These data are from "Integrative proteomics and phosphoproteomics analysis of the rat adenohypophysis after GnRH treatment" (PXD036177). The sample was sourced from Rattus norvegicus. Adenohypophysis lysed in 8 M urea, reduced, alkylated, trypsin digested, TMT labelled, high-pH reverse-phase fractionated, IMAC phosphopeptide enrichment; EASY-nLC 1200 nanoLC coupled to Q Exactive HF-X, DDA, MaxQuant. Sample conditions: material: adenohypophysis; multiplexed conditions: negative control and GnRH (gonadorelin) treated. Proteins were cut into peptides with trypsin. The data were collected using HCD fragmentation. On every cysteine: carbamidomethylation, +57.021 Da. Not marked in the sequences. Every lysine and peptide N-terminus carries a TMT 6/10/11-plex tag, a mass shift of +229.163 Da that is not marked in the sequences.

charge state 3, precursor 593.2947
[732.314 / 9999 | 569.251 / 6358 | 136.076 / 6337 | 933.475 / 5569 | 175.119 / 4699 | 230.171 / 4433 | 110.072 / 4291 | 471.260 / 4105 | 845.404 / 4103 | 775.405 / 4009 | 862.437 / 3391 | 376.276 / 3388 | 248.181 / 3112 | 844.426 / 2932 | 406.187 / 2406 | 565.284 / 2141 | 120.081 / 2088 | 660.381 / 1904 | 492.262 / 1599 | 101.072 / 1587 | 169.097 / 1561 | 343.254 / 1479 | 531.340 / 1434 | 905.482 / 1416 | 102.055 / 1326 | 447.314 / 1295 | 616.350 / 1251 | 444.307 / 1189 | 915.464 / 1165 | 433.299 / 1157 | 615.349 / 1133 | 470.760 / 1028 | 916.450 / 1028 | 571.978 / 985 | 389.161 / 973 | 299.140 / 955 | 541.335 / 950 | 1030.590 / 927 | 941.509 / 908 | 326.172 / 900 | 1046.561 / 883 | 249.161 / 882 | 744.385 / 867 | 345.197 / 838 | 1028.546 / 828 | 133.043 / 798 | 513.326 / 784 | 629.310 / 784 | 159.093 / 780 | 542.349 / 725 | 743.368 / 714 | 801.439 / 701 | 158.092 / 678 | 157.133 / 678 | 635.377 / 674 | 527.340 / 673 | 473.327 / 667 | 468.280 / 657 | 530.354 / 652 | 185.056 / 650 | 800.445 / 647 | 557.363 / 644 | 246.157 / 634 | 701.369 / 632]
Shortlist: {"LTSDDSVVYYCAR": "confident, 99%"}
Modified residues: only the fixed ones | Theoretical neutral mass: 1776.8555 Da | Mass error: +3.8 ppm | Explained intensity: 37%
Assignments: y(5)+ = 732.31; y(4)+ = 569.25; imm Y = 136.08; y(1)+ = 175.12; cleaved tag = 230.17; y(3)+ = 406.19; b(1)+ = 343.25; b(3)+ = 531.34; b(2)+ = 444.31; y(3)-NH3+ = 389.16; b(8)+ = 1046.56; b(8)-H2O+ = 1028.55; imm C(cam) = 133.04; b(3)-H2O+ = 513.33; y(1)-NH3+ = 158.09; y(2)+ = 246.16